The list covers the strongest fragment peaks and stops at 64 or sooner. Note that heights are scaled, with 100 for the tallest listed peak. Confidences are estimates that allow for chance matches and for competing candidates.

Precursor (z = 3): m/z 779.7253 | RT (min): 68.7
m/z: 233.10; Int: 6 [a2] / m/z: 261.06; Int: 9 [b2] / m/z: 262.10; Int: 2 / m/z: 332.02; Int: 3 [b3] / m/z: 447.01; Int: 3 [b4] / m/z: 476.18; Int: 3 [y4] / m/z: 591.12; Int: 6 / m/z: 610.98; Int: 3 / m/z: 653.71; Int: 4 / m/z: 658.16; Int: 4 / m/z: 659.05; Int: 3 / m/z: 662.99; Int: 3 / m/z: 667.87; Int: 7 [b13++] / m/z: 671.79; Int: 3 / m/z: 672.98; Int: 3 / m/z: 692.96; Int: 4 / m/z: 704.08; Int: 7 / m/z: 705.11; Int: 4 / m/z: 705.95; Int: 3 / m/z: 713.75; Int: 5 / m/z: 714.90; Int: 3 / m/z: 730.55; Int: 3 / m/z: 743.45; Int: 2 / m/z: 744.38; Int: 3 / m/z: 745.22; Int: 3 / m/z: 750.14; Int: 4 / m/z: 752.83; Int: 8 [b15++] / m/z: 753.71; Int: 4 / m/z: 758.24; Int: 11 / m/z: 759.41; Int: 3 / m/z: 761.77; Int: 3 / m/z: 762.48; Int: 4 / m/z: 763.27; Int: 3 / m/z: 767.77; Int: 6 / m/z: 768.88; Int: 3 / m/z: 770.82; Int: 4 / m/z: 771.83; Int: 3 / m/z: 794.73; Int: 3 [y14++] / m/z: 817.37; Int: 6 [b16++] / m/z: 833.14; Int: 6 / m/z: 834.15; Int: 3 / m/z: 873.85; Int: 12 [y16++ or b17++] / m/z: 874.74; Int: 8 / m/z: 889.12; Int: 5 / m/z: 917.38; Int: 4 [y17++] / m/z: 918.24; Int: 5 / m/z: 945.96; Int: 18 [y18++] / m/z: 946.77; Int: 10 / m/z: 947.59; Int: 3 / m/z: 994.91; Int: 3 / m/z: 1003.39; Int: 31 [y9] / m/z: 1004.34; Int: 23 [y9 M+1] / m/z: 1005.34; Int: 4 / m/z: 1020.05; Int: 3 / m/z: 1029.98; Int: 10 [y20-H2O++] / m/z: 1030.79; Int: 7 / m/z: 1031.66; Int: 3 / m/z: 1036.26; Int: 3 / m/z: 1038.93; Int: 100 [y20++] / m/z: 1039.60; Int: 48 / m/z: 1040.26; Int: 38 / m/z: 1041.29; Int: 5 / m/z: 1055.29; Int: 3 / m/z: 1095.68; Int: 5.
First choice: FLADGSGTYTHALGLELDLSEK, 0.99
Theoretical neutral mass: 2336.1536 Da
Precursor error: +0.2 ppm
Explained intensity: 47%
Bond coverage: 9 of 21
Residues the ladder does not order: F1-L2, S6-T8, Y9-L13, G14-L15, L17-D18, L19-K22

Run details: Proteins were digested with trypsin. The technique used to fragment the peptides was CID. Fragment tolerance: 0.5 m/z.